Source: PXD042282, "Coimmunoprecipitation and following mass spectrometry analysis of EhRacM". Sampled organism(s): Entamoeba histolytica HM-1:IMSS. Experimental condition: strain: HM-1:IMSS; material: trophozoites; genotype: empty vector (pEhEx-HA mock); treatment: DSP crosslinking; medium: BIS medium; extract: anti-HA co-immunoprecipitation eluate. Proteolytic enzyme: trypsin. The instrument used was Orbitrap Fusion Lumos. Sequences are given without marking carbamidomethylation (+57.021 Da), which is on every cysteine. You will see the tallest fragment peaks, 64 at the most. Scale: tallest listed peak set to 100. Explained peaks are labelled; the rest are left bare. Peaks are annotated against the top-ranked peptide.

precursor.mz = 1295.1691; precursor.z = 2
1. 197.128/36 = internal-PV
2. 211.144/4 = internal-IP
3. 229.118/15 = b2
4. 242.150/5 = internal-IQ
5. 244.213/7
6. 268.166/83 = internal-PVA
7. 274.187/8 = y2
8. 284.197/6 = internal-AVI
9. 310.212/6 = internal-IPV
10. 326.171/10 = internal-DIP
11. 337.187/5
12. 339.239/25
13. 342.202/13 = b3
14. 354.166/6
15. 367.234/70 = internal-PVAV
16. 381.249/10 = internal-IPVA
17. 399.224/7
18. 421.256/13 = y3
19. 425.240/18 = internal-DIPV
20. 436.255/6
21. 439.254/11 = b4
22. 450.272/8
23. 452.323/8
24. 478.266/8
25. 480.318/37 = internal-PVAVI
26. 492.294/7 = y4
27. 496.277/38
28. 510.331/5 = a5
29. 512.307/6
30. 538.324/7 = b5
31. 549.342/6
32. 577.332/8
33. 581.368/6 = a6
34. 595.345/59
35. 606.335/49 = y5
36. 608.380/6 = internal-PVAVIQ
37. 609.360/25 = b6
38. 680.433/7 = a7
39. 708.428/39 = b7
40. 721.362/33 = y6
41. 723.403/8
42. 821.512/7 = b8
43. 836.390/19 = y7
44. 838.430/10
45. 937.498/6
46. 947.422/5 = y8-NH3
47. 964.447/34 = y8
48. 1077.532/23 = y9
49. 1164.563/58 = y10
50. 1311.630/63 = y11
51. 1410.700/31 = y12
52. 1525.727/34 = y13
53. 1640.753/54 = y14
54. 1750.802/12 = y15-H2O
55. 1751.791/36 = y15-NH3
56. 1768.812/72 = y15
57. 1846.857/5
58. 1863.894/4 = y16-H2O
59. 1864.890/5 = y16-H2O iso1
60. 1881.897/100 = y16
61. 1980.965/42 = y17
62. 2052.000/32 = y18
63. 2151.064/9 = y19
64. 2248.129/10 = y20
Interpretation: IDIPVAVIQDDVFSLQDDNAFVR (prob. 99%)
Formula: C116H181N29O38 | Calculated monoisotopic mass: 2588.3122 Da | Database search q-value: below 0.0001 | Source protein: Vacular protein sorting 33A, putative (EHI_135210, C4M107) | Residues: 518-540 | Order not fixed by the main ion series: I1-D2, V22-R23